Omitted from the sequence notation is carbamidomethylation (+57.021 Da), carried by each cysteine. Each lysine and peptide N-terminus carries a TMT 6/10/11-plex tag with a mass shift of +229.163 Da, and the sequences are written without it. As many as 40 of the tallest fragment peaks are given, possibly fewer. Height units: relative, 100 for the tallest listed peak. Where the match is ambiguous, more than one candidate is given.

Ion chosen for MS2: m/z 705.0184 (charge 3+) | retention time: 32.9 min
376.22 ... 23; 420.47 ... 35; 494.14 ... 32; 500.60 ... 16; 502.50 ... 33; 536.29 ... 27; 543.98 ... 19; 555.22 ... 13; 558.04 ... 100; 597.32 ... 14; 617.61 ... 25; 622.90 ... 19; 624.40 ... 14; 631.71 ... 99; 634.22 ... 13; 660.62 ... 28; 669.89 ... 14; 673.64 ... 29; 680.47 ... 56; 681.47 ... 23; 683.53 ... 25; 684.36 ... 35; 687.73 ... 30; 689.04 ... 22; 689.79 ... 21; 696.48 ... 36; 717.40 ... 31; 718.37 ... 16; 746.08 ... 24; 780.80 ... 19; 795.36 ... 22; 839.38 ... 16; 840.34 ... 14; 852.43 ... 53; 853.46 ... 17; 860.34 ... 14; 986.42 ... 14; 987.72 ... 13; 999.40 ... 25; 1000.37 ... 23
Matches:
* ETHLEFQFGDGSCK: 0.99
Formula: C87[13C]8H143N21[15N]2O29S; Explained intensity: 54%; Bond coverage: 10 of 13; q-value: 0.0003; From protein: Centrosomal protein of 152 kDa (CEP152, O94986); Observed mass: 2112.033 Da
Assigned peaks: 376.22 (y1 +K) | 536.29 (y2 +C) | 680.47 (y4 +GS) | 795.36 (y5 +D) | 852.43 (y6 +G) | 999.40 (y7 +F) | 597.32 (b3 +ETH) | 839.38 (b5 +LE) | 420.47 (b5^2+) | 986.42 (b6 +F) | 558.04 (b7^2+ +Q) | 631.71 (b8^2+ +F) | 717.40 (b10^2+ +GD) | 746.08 (b11^2+ +G) | 860.34 (b13-18^2+) | 681.47 (y4 iso1) | 853.46 (y6 iso1)

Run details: Sample species: Homo sapiens. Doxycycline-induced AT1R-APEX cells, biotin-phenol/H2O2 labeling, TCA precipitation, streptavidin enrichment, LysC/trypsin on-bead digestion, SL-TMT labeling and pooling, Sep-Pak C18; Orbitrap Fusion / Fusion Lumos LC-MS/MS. Protease: trypsin. MS/MS fragmentation: CID. Fragment tolerance: 0.5 m/z.